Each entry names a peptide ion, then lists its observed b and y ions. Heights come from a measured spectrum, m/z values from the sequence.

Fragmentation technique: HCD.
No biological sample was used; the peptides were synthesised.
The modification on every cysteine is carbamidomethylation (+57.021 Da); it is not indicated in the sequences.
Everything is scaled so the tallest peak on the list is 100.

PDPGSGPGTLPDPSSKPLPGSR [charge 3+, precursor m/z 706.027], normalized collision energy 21
213.087 10 b2+
367.161 3 b4+
416.225 2 y4+
421.248 2 y8++
454.193 4 b5+
511.215 3 b6+
513.291 100 y10++
619.330 8 y12++
626.362 8 y6+
675.872 4 y13++
803.433 10 y16++
831.944 11 y17++
879.421 11 b10+
903.971 3 y19++
952.497 23 y20++
1091.500 22 b12+

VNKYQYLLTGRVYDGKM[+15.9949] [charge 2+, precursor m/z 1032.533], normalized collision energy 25
214.119 9 b2+
351.170 49 y3+
466.197 12 y4+
505.277 21 b4+
633.336 16 b5+
796.399 11 b6+
857.452 20 b14++
909.483 10 b7+
925.977 22 y15++
941.451 18 y8+
950.010 100 b16++
982.999 15 y16++
1022.567 21 b8+
1042.499 22 y9+
1155.583 35 y10+
1431.730 14 y12+
1559.789 12 y13+
1713.896 25 b14+

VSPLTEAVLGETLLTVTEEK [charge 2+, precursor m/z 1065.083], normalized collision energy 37
147.113 18 y1+
187.108 8 b2+
276.155 36 y2+
284.160 16 b3+
397.245 13 b4+
405.198 28 y3+
498.292 12 b5+
506.246 100 y4+
605.314 58 y5+
627.335 12 b6+
698.372 50 b7+
706.362 82 y6+
797.440 16 b8+
819.446 40 y7+
932.530 15 y8+
1033.578 23 y9+
1162.620 16 y10+
1219.642 70 y11+
1332.726 50 y12+
1431.794 17 y13+
1502.831 19 y14+

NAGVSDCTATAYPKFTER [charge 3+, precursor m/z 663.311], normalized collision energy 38
175.119 43 y1+
186.087 85 b2+
243.109 36 b3+
304.162 4 y2+
342.177 2 b4+
389.216 10 y6++
405.209 9 y3+
552.278 13 y4+
556.790 2 y9++
592.309 2 y10++
642.833 4 y11++
680.373 7 y5+
777.425 100 y6+
823.878 2 y14++
940.489 41 y7+
1011.526 36 y8+
1112.573 40 y9+
1183.611 26 y10+
1284.658 15 y11+

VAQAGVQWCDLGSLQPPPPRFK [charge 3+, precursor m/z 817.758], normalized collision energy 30
147.113 3 y1+
171.113 14 b2+
299.171 27 b3+
322.698 3 y5++
370.208 6 b4+
371.224 9 y6++
419.750 32 y7++
427.230 5 b5+
526.298 6 b6+
547.335 4 y4+
644.388 12 y5+
654.357 5 b7+
668.890 2 y12++
726.404 2 y13++
741.441 24 y6+
806.419 5 y14++
838.493 100 y7+
899.459 10 y15++
963.488 9 y16++
966.552 8 y8+
1041.533 14 y18++
1077.052 13 y19++
1115.494 3 b10+
1141.081 4 y20++
1176.599 3 y21++
1223.690 6 y11+
1611.831 3 y14+

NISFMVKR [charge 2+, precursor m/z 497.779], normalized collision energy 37
175.119 21 y1+
228.134 11 b2+
267.165 1 y4++
303.214 4 y2+
315.166 2 b3+
340.699 2 y5++
384.215 4 y6++
402.282 7 y3+
440.757 1 y7++
533.323 16 y4+
680.391 21 y5+
767.423 100 y6+
820.439 1 b7+
880.507 2 y7+

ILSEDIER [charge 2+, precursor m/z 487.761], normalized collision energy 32
175.119 8 y1+
227.175 12 b2+
304.162 2 y2+
314.207 1 b3+
374.677 1 y6++
417.246 12 y3+
431.219 1 y7++
532.273 10 y4+
558.277 1 b5+
661.315 7 y5+
748.347 100 y6+
861.431 24 y7+

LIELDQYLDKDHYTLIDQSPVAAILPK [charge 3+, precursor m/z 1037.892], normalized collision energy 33
147.113 13 y1+
227.175 54 b2+
244.166 100 y2+
356.218 55 b3+
357.250 27 y3+
469.302 7 b4+
470.334 8 y4+
541.371 10 y5+
584.329 11 b5+
612.408 7 y6+
712.388 7 b6+
742.375 12 b12++
808.529 26 y8+
823.907 8 b13++
874.430 17 b14++
875.451 14 b7+
895.561 18 y9+
930.973 11 b15++
1023.620 12 y10+
1045.028 9 b17++
1062.570 4 y19++
1103.562 5 b9+
1109.057 4 b18++
1119.112 4 y20++
1138.647 26 y11+
1152.573 10 b19++
1201.100 6 b20++
1250.634 4 b21++
1251.731 16 y12+
1321.671 6 b23++
1322.187 8 y23++
1346.684 6 b11+
1378.729 5 y24++
1434.755 3 b25++
1443.250 3 y25++
1465.862 7 y14+
1628.926 4 y15+

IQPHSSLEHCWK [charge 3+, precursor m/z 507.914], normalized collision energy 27
147.113 2 y1+
242.150 17 b2+
315.644 1 y4++
333.192 2 y2+
480.224 1 y7++
493.223 2 y3+
523.740 2 y8++
592.269 14 y9++
630.282 4 y4+
640.796 100 y10++
704.825 1 y11++
759.324 2 y5+
959.440 3 y7+
1046.472 12 y8+